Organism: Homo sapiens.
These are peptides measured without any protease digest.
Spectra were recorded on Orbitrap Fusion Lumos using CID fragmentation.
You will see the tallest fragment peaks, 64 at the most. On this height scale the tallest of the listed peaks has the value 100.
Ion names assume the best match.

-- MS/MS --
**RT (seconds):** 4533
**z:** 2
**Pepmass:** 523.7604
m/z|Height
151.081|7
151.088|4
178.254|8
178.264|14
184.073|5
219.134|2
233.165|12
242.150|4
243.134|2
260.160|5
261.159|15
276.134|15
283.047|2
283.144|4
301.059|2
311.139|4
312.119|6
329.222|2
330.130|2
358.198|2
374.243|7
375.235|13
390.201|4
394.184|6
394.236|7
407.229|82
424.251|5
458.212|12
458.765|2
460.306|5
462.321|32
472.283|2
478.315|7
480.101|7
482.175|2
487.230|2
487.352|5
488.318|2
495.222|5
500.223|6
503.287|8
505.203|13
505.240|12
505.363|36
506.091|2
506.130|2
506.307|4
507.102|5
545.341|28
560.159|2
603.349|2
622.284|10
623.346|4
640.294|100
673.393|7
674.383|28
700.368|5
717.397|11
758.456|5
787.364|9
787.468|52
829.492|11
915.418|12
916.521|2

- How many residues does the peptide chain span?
  The peptide has 9 residues.

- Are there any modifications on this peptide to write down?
  None to report.

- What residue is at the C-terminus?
  L/I (leucine or isoleucine).

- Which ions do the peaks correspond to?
  - y2 +QL, 260.16
- y3 +F, 407.23
- y6 +PNV, 717.40
- b3 +EEA, 330.13
- b6 +PNV, 640.29
- b7 +F, 787.36
- b8 +Q, 915.42
- y2-H2O, 242.15
- y2-NH3, 243.13
- y3-NH3, 390.20
- y6-NH3, 700.37
- b3-H2O, 312.12
- b6-H2O, 622.28

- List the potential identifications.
  EEAPNVFQL [firm, 99%]

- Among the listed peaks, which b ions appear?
  b3, b6, b7 and b8.